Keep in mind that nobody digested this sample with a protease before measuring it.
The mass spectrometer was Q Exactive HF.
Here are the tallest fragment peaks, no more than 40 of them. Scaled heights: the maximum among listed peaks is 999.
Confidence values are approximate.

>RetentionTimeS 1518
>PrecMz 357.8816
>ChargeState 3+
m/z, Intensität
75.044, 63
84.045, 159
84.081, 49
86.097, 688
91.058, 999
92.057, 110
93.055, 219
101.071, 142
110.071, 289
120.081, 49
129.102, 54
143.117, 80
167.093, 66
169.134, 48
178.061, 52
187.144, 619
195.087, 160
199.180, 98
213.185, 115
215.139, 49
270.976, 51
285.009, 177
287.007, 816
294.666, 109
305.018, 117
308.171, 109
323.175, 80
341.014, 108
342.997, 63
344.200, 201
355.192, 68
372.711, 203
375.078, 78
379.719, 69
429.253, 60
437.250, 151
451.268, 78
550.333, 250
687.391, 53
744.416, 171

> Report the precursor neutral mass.
Using (m/z − 1.00728) × 3, the mass is 1070.623 Da.

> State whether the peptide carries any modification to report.
No, none to report.

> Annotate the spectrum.
437.250 is y3 +YRV, 550.333 is y4 +L, 687.391 is y5 +H, 344.200 is y5 2+, 744.416 is y6 +G, 372.711 is y6 2+, 429.253 is y7 2+ +I, 215.139 is b2 +TL, 187.144 is a2, 308.171 is int(IGH), 86.097 is L/I immonium, 110.071 is H immonium

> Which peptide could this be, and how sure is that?
TLIGHLYRV
How sure: 99%

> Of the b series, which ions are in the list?
b2.

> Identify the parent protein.
Arf-GAP with Rho-GAP domain, ANK repeat and PH domain-containing protein 3 (ARAP3, Q8WWN8), residues 1033 to 1041.

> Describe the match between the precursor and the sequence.
The theoretical value, m/z 357.8818, yields a relative error of -0.6 ppm.

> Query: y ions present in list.
y3, y4, y5, y6 and y7.